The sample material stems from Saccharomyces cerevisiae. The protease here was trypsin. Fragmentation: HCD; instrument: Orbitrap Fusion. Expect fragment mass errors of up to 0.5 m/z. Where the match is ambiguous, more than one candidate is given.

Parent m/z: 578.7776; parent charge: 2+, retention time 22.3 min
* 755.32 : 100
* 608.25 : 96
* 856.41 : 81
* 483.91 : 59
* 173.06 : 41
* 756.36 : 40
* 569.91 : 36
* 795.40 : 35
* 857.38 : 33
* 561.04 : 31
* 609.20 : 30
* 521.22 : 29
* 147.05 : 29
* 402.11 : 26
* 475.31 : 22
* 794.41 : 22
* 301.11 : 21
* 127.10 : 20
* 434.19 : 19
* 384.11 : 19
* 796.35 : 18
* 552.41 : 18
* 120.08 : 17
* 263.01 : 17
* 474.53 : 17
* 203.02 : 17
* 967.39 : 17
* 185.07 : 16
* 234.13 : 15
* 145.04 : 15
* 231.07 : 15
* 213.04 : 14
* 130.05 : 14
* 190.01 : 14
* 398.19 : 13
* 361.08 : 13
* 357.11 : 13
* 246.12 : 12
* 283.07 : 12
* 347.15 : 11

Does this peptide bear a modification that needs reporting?
None to report.

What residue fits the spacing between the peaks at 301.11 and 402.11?
Taking the difference yields 101.00, in agreement with threonine (T), residue mass 101.05.

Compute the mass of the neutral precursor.
Multiplying (m/z − 1.00728) by 2 gives a neutral mass of 1155.541 Da.

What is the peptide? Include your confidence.
  GDQTFSSSTVK: near certain, 99%

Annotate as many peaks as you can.
imm(F) 120.08; y1-NH3 130.05; a2 145.04; y1 147.05; b2 173.06; y2 246.12; b3-H2O 283.07; b3 301.11; y3 347.15; b4-H2O 384.11; b4 402.11; y4 434.19; y5 521.22; p-H2O 2+ 569.91; y6 608.25; y6 isotope 609.20; y7 755.32; y7 isotope 756.36; y8 856.41; y8 isotope 857.38; y9-NH3 967.39

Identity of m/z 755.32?
m/z 755.32 corresponds to y7, i.e. the last 7 residues (FSSSTVK), charge 1+.

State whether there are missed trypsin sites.
Missed sites: 0.

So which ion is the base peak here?
m/z 755.32 is due to y7, that is, the last 7 residues (FSSSTVK), charge 1+.

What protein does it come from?
Plasma membrane ATPase 1 (PMA1, P05030), residues 242 to 252.